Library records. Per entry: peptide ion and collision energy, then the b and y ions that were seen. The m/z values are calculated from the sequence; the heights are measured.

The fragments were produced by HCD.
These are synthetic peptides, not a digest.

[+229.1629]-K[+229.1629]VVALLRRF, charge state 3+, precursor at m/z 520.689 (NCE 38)
166.086 60 y1+
294.218 73 b1++
296.190 7 y4++
322.187 47 y2+
343.752 73 b2++
388.250 7 y6++
393.286 93 b3++
428.805 73 b4++
485.347 93 b5++
541.889 53 b6++
587.428 13 b1+
619.939 100 b7++
704.457 13 y5+
775.494 13 y6+
856.602 7 b4+
874.562 13 y7+
973.631 7 y8+
1082.770 7 b6+

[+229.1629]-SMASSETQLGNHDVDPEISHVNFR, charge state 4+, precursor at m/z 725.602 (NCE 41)
175.119 65 y1+
317.202 28 b1+
322.187 12 y2+
336.682 32 y5++
380.198 13 y6++
436.230 39 y3+
436.741 3 y7++
448.243 37 b2+
501.262 4 y8++
519.280 51 b3+
535.299 77 y4+
549.788 16 y9++
606.312 61 b4+
672.358 46 y5+
693.344 50 b5+
714.349 10 y12++
736.854 10 b12++
759.390 100 y6+
794.367 48 b13++
822.386 70 b6+
843.901 6 b14++
872.474 42 y7+
901.415 35 b15++
923.434 33 b7+
1001.516 17 y8+
1051.493 38 b8+
1098.569 82 y9+
1164.577 13 b9+
1213.596 11 y10+
1221.598 9 b10+
1335.641 11 b11+
1427.691 4 y12+

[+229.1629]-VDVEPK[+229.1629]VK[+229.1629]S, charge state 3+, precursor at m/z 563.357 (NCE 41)
329.239 22 b1+
444.266 100 b2+
460.321 1 y4++
463.308 29 y2+
508.847 77 y5++
543.334 31 b3+
562.376 21 y3+
563.847 15 b6++
573.368 11 y6++
613.381 8 b7++
622.903 28 y7++
672.377 67 b4+
680.416 20 y8++
769.429 4 b5+
919.634 2 y4+
1016.687 20 y5+
1145.729 4 y6+
1244.798 2 y7+
1359.825 4 y8+

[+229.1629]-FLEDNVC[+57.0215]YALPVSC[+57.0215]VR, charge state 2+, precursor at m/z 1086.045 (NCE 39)
175.119 44 y1+
274.187 8 y2+
377.239 100 b1+
434.218 8 y3+
490.323 34 b2+
521.250 11 y4+
619.365 30 b3+
717.371 43 y6+
734.392 59 b4+
830.455 11 y7+
848.435 37 b5+
901.492 13 y8+
947.504 20 b6+
1064.556 8 y9+
1107.534 11 b7+
1224.586 9 y10+
1270.598 5 b8+
1323.655 3 y11+
1341.635 5 b9+
1437.698 7 y12+
1454.719 3 b10+
1552.725 2 y13+

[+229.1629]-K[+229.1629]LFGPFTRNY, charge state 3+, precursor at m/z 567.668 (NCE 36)
182.081 10 y1+
294.218 49 b1++
296.124 8 y2+
350.760 49 b2++
399.201 6 y6++
424.294 57 b3++
452.225 5 y3+
452.805 100 b4++
501.331 13 b5++
574.865 92 b6++
587.428 14 b1+
625.389 48 b7++
700.341 12 y5+
700.512 5 b2+
703.440 3 b8++
797.394 29 y6+
847.581 7 b3+
854.416 59 y7+
904.602 7 b4+
1001.484 36 y8+
1114.568 29 y9+

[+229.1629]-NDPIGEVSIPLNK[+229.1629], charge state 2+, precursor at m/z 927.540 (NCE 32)
344.213 10 b1+
376.276 14 y1+
459.240 100 b2+
490.319 11 y2+
556.293 4 b3+
603.403 1 y3+
669.377 10 b4+
698.424 1 y11++
700.456 96 y4+
726.398 4 b5+
813.540 7 y5+
855.441 16 b6+
900.572 15 y6+
954.509 11 b7+
999.640 9 y7+
1041.541 19 b8+
1128.683 3 y8+
1154.625 25 b9+
1185.704 10 y9+
1298.788 1 y10+
1364.762 2 b11+
1395.841 34 y11+
1478.805 2 b12+
1510.868 3 y12+

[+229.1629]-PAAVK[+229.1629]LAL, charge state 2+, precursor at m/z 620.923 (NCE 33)
132.102 3 y1+
398.260 12 b2+
463.315 34 b5++
469.297 13 b3+
519.857 70 b6++
555.376 100 b7++
568.366 14 b4+
673.481 14 y4+
772.549 12 y5+
843.586 10 y6+
914.624 8 y7+

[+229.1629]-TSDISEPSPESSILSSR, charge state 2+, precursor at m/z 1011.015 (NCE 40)
175.119 49 y1+
262.151 4 y2+
331.218 13 b1+
418.250 6 b2+
462.267 7 y4+
533.277 100 b3+
646.361 15 b4+
733.393 19 b5+
749.415 18 y7+
862.436 33 b6+
959.488 8 b7+
975.511 11 y9+
1046.520 10 b8+
1159.595 40 y11+
1288.638 7 y12+
1375.670 10 y13+
1488.754 16 y14+
1846.912 8 b16+

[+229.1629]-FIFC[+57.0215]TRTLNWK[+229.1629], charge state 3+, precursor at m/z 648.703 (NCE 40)
281.681 1 y2++
376.276 93 y1+
377.239 100 b1+
490.323 89 b2+
523.819 6 y6++
527.789 16 b6++
562.355 70 y2+
574.343 8 y7++
578.313 5 b7++
634.855 4 b8++
637.391 65 b3+
654.358 9 y8++
676.398 69 y3+
691.876 15 b9++
727.892 24 y9++
784.434 37 y10++
789.482 31 y4+
797.422 34 b4+
890.530 34 y5+
898.469 16 b5+
1054.571 2 b6+
1147.678 2 y7+
1155.618 2 b7+
1268.702 1 b8+
1307.709 4 y8+
1382.745 6 b9+
1454.778 6 y9+
1567.862 2 y10+
1568.824 3 b10+

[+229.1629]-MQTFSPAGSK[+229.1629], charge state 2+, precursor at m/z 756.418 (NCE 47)
361.211 100 b1+
376.276 31 y1+
463.308 18 y2+
489.269 80 b2+
520.329 30 y3+
590.317 39 b3+
591.366 11 y4+
688.419 38 y5+
737.385 16 b4+
775.451 11 y6+
824.417 11 b5+
922.520 2 y7+
992.507 1 b7+
1023.567 2 y8+

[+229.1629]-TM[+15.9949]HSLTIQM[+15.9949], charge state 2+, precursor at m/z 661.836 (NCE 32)
166.053 48 y1+
294.112 55 y2+
331.218 5 b1+
351.676 60 b4++
407.196 12 y3+
408.218 38 b5++
458.742 100 b6++
478.253 12 b2+
508.244 5 y4+
515.284 18 b7++
579.313 30 b8++
615.312 30 b3+
621.328 18 y5+
702.344 35 b4+
815.428 48 b5+
916.476 67 b6+
1029.560 40 b7+
1157.619 12 b8+

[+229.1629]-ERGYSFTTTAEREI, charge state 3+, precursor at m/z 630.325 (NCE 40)
132.102 9 y1+
258.161 26 b2++
286.671 12 b3++
359.213 10 b1+
368.203 6 b4++
411.719 23 b5++
417.246 35 y3+
485.253 32 b6++
534.272 12 y9++
535.777 21 b7++
546.288 18 y4+
577.788 10 y10++
586.301 25 b8++
617.325 49 y5+
636.825 40 b9++
672.343 27 b10++
718.373 100 y6+
736.865 32 b11++
765.881 6 y13++
819.421 58 y7+
822.431 12 b5+
920.468 42 y8+
1067.537 15 y9+
1154.569 7 y10+

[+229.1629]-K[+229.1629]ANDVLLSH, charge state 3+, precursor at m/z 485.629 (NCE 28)
156.077 58 y1+
243.109 22 y2+
294.218 1 b1++
356.193 4 y3+
386.758 1 b3++
444.271 40 b4++
469.277 2 y4+
493.805 45 b5++
550.347 100 b6++
568.345 2 y5+
606.889 76 b7++
650.405 65 b8++
887.535 1 b4+
986.604 2 b5+
1099.688 3 b6+

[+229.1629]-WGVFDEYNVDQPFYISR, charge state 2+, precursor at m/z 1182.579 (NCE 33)
175.119 20 y1+
262.151 7 y2+
375.235 9 y3+
416.250 37 b1+
473.271 33 b2+
538.298 6 y4+
572.339 43 b3+
685.367 5 y5+
719.408 15 b4+
782.420 32 y6+
834.435 54 b5+
910.478 100 y7+
963.477 18 b6+
1025.505 9 y8+
1126.541 12 b7+
1238.616 5 y10+
1240.584 10 b8+
1401.680 5 y11+
1454.679 26 b10+
1530.722 13 y12+
1582.738 8 b11+